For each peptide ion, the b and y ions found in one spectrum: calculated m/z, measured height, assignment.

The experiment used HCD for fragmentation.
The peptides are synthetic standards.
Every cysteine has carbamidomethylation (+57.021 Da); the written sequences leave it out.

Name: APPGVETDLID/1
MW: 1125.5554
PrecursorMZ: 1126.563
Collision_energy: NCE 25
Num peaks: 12
169.097 5 b2
266.150 1 b3
323.171 2 b4
422.240 13 b5
551.282 18 b6
652.330 10 b7
705.330 2 y6
767.357 22 b8
880.441 65 b9
958.473 32 y9
993.525 100 b10
1055.526 25 y10

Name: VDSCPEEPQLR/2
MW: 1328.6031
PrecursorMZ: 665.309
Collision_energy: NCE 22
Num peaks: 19
175.119 4 y1
215.103 7 b2
288.203 2 y2
302.135 4 b3
434.730 12 y7(2+)
462.165 23 b4
513.314 25 y4
514.745 15 y8(2+)
558.261 15 y9(2+)
615.775 3 y10(2+)
642.357 6 y5
688.261 3 b6
771.400 4 y6
817.303 9 b7
868.452 100 y7
1028.483 3 y8
1115.515 5 y9
1155.499 2 b10
1230.542 2 y10

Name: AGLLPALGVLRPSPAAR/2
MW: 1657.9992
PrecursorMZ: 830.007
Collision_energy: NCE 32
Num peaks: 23
129.066 3 b2
175.119 77 y1
242.150 100 b3
246.156 3 y2
355.234 13 b4
414.246 8 y4
452.287 4 b5
523.324 11 b6
568.849 3 y11(2+)
598.331 52 y6
636.408 8 b7
652.893 88 y13(2+)
707.432 4 b15(2+)
709.436 21 y14(2+)
754.432 3 y7
765.978 4 y15(2+)
794.488 7 y16(2+)
867.516 7 y8
1023.606 7 y10
1061.683 15 b11
1136.690 4 y11
1304.780 28 y13
1484.895 28 b16

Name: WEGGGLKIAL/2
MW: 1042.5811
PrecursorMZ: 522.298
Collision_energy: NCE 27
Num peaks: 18
132.102 13 y1
203.139 17 y2
316.129 52 b2
364.690 1 b7(2+)
373.151 4 b3
421.232 1 b8(2+)
430.172 1 b4
444.318 9 y4
456.751 3 b9(2+)
487.194 1 b5
557.402 2 y5
600.278 5 b6
614.424 4 y6
671.445 10 y7
728.466 100 y8
841.457 10 b8
857.509 32 y9
912.494 8 b9

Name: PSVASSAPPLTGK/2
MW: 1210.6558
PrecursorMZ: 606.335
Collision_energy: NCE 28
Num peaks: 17
147.113 27 y1
185.092 53 b2
204.134 11 y2
284.160 54 b3
305.182 10 y3
355.198 52 b4
442.230 17 b5
529.262 9 b6
600.299 26 b7
612.372 100 y6
683.409 30 y7
770.441 39 y8
794.404 21 b9
857.473 87 y9
928.510 70 y10
1027.578 28 y11
1114.610 22 y12

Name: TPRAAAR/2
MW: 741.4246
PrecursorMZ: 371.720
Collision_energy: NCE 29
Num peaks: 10
175.119 100 y1
199.108 5 b2
246.156 5 y2
272.669 8 y5(2+)
317.193 19 y3
321.196 63 y6(2+)
355.209 8 b3
388.230 86 y4
497.283 19 b5
568.320 34 b6